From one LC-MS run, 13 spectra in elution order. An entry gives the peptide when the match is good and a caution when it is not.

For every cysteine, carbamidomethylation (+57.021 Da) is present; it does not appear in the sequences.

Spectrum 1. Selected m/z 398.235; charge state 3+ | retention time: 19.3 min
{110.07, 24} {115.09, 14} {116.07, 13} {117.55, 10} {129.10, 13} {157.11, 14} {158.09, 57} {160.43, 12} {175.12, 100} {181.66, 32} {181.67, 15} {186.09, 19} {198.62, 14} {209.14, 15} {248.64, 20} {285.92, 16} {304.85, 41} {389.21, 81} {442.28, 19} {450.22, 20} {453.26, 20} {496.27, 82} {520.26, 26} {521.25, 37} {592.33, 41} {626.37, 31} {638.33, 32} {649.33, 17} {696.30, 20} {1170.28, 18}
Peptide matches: unidentified

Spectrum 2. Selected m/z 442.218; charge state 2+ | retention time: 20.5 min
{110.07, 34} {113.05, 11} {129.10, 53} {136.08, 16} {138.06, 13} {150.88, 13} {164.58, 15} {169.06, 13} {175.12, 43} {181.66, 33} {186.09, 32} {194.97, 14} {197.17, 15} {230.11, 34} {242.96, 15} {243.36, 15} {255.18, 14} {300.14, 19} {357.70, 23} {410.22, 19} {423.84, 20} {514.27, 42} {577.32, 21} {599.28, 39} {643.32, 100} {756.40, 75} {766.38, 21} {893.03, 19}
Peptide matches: not identified

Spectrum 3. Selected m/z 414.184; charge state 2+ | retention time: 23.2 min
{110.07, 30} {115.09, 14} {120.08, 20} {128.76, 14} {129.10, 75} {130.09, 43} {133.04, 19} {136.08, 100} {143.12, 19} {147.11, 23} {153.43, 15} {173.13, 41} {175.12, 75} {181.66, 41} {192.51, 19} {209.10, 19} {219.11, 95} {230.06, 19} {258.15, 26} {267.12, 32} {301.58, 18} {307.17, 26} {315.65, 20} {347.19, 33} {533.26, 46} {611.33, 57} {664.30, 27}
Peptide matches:
1. YMADAEK | fairly high, 85%
Modified residues: none | Protein's organism: Mycobacterium tuberculosis
Fragment ions: y1 (147.11), y3 (347.19), y5 (533.26), y6 (664.30), y1-H2O (129.10), y1-NH3 (130.09), y2-H2O (258.15), a2 (267.12), immonium Y (136.08)

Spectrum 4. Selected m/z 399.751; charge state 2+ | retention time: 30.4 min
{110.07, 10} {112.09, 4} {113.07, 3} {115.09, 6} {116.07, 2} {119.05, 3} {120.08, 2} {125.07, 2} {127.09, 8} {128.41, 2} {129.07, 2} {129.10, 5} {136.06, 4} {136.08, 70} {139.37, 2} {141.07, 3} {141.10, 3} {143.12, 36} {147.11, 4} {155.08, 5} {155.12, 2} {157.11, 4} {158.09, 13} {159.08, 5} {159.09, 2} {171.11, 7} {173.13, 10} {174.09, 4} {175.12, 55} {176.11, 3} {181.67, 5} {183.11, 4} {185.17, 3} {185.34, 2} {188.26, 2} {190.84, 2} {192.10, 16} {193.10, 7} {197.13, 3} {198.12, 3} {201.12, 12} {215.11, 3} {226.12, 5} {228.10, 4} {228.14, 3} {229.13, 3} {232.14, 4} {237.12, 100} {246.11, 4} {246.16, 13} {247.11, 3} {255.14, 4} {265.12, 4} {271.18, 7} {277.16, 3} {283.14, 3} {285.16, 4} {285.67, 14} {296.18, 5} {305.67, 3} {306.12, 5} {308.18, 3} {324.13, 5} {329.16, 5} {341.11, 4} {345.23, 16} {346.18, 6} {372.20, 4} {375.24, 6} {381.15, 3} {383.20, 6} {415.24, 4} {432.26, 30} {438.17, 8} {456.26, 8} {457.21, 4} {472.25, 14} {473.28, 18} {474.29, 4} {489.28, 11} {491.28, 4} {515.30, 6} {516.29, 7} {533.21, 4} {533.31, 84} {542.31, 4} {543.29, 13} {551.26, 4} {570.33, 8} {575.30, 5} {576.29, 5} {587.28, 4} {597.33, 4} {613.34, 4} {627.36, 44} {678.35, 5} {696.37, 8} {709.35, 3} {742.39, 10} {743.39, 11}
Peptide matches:
1. RIPSVAR | low, 45%
Fragment ions: y1 (175.12), y2 (246.16), y3 (345.23), y4 (432.26), y1-H2O (157.11), y1-NH3 (158.09), y2-NH3 (229.13), y4-NH3 (415.24), immonium R-NH3 (112.09)

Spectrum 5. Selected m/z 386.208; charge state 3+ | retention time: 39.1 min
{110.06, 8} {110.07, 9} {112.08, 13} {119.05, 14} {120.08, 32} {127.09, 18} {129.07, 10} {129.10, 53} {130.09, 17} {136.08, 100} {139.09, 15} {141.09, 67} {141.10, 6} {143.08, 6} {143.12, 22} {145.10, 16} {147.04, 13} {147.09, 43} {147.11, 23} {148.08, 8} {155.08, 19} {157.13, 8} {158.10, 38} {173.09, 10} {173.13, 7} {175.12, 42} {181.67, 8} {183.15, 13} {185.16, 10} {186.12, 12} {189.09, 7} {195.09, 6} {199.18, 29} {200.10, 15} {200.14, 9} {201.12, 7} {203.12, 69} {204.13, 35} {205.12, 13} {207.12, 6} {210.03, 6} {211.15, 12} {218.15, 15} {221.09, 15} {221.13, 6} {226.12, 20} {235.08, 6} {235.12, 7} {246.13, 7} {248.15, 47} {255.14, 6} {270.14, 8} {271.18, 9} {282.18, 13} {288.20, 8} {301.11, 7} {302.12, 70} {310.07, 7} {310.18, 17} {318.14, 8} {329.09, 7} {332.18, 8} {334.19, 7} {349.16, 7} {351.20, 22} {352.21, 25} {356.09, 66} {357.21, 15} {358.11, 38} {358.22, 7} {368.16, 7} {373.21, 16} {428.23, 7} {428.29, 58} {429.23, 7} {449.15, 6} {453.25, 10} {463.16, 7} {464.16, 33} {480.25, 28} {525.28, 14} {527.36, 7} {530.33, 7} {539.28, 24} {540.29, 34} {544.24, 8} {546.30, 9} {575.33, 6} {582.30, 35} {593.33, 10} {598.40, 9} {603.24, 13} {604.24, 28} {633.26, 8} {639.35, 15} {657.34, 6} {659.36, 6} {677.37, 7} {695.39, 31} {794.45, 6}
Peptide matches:
1. YGAAVLGPHGSK | fairly high, 90%
Modified residues: none | Protein's organism: Mycobacterium tuberculosis
Fragment ions: y1 (147.11), y4 (428.23), y5 (525.28), y6 (582.30), y7 (695.39), y8 (794.45), b2 (221.09), b6 (575.33), y1-H2O (129.10), y1-NH3 (130.09), y7-H2O (677.37), immonium H (110.07), immonium Y (136.08)

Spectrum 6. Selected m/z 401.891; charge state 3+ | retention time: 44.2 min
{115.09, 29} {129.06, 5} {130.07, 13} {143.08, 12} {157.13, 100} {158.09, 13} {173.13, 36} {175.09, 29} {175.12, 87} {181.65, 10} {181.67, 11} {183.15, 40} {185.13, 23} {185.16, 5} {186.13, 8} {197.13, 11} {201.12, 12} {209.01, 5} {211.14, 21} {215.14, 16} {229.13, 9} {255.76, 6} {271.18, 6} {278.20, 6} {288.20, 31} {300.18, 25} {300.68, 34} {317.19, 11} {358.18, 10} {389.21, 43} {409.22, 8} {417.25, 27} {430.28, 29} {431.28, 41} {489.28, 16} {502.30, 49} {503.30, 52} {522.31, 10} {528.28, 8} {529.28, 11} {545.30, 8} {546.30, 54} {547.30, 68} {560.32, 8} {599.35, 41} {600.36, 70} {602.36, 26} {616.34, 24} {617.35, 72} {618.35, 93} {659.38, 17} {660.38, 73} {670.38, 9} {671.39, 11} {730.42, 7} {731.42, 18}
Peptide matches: unknown

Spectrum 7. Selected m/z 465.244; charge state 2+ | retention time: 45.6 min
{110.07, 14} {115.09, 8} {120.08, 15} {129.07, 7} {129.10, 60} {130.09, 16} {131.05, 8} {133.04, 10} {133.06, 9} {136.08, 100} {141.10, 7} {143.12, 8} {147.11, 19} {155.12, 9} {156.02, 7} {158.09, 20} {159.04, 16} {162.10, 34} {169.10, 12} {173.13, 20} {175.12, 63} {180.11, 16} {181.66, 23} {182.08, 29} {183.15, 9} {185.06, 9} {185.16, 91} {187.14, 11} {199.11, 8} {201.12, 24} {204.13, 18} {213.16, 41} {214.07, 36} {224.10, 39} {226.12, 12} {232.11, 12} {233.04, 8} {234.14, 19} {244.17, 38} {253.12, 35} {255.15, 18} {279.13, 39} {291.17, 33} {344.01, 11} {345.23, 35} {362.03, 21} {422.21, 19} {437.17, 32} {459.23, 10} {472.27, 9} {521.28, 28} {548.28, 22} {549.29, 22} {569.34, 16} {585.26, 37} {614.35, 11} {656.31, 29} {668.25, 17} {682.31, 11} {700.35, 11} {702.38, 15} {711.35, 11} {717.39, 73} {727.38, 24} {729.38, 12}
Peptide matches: unassigned
Some peaks fit a peptide that may have been co-isolated: KAYGGAYCVMGSK/3 at m/z 464.55, with y1 (147.11), y2 (234.14), y3 (291.17), y4 (422.21), y5 (521.28), b6 (548.28), b7 (711.35)

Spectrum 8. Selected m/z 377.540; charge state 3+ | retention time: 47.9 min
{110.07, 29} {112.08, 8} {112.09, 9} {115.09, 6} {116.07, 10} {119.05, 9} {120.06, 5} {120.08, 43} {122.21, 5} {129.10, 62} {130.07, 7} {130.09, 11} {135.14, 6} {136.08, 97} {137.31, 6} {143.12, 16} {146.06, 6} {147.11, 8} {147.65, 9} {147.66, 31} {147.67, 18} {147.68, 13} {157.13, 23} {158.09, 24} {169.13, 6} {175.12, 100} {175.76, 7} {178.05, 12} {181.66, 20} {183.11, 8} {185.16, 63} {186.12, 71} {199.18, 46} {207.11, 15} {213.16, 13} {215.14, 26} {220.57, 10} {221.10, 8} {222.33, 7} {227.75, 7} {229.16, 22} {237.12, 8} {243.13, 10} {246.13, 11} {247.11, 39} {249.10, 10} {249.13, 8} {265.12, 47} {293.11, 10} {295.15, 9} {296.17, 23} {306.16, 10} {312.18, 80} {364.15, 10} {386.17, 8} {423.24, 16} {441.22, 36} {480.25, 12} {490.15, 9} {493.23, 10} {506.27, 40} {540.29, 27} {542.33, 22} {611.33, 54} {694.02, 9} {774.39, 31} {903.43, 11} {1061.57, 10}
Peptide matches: no reliable match

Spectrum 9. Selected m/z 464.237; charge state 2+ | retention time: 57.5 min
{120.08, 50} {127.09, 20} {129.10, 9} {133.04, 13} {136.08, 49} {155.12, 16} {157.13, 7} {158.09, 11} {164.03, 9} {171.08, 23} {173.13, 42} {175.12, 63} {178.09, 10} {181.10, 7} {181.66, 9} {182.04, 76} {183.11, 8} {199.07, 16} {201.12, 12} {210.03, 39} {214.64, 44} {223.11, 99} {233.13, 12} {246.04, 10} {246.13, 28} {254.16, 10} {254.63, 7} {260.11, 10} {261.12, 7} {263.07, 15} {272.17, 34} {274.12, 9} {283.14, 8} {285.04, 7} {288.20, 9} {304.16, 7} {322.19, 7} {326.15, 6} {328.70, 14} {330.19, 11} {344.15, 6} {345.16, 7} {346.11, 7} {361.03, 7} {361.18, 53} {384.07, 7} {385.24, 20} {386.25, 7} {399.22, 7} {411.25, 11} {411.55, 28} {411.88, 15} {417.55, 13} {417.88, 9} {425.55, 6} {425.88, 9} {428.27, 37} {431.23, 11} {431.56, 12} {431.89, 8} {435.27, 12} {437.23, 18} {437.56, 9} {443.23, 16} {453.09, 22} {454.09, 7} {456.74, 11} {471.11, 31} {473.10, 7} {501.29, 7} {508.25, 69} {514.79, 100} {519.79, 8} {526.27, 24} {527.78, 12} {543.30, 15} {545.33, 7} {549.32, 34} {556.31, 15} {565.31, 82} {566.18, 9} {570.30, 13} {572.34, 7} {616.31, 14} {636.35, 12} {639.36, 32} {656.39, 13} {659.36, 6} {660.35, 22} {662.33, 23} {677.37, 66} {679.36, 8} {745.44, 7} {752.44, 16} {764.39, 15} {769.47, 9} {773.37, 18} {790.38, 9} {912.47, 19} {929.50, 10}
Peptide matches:
1. SYQNFIR | fairly high, 90%
Modified residues: none | Protein's organism: Mycobacterium tuberculosis
Fragment ions: y1 (175.12), y2 (288.20), y3 (435.27), y4 (549.32), y5 (677.37), y1-NH3 (158.09), y5-NH3 (660.35), a2 (223.11), immonium F (120.08), immonium Y (136.08)
Apparently also in the isolation window: DM[Oxidation]TVCILDRPR/3 at m/z 464.56, with b2 (263.07), y2 (272.17), y3 (428.27), y4 (543.30), y5 (656.39), y6 (769.47), y7 (929.50)

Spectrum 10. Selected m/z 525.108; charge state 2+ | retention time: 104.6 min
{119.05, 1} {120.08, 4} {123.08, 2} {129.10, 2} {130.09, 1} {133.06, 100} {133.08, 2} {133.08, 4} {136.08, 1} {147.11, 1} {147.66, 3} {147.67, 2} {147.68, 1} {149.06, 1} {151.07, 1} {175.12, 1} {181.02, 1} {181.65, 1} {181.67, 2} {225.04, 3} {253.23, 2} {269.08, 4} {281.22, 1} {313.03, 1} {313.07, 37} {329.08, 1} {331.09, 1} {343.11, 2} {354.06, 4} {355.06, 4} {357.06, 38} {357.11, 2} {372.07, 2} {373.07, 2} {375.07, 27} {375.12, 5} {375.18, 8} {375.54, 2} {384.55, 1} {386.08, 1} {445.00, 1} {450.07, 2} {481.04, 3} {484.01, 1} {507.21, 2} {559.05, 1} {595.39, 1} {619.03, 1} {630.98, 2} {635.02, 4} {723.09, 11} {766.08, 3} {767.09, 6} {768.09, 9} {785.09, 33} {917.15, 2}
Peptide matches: no peptide assigned

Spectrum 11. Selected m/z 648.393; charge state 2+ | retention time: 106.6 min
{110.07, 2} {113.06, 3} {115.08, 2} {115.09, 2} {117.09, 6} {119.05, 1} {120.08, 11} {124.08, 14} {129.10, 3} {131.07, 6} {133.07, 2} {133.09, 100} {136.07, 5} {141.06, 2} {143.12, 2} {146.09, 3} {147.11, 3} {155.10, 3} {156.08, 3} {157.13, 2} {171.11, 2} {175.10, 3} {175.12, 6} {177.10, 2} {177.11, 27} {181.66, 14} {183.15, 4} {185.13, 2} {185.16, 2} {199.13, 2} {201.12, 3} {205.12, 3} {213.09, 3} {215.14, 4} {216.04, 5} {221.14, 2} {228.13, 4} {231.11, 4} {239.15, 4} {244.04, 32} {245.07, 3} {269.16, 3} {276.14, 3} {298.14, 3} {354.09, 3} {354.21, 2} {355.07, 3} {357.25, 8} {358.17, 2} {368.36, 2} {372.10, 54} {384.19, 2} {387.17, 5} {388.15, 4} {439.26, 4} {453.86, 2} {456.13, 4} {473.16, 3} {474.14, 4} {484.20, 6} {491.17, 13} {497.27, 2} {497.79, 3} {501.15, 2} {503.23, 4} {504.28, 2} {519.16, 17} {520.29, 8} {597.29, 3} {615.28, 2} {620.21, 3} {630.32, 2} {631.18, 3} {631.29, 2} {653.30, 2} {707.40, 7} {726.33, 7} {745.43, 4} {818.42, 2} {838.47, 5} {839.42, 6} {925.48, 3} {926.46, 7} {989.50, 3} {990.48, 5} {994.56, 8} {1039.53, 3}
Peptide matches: not identified

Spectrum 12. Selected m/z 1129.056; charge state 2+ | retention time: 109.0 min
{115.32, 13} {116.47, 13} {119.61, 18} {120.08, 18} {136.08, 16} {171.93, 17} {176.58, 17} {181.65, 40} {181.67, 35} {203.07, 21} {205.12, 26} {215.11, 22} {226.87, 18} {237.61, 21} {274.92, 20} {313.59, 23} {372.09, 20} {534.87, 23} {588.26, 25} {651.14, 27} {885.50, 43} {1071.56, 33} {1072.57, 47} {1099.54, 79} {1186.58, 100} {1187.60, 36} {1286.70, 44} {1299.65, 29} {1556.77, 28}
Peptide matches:
1. LDGSTNLGAEISPYFDSMLVK | fairly high, 90%
Modified residues: none | Protein's organism: Mycobacterium tuberculosis
Fragment ions: y9 (1099.54), y10 (1186.58), y11 (1299.65), y14 (1556.77), b6 (588.26), immonium F (120.08), immonium Y (136.08)

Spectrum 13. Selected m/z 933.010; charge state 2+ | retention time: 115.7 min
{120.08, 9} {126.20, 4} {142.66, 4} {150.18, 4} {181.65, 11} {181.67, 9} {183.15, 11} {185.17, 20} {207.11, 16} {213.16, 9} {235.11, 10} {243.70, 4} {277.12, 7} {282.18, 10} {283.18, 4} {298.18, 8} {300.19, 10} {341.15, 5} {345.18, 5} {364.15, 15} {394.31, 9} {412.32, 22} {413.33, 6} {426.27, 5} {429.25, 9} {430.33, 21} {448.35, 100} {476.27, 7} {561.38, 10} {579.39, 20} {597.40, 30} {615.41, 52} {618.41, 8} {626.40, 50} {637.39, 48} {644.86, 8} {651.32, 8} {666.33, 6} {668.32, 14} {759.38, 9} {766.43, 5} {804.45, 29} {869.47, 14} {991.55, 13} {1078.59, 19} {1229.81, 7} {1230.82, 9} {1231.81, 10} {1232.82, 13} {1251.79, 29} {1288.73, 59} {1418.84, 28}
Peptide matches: no confident match

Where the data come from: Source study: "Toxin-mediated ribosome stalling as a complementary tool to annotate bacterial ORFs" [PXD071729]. Biological source: Mycobacterium tuberculosis H37Rv. Enzyme: trypsin. MS/MS acquired on Orbitrap Eclipse.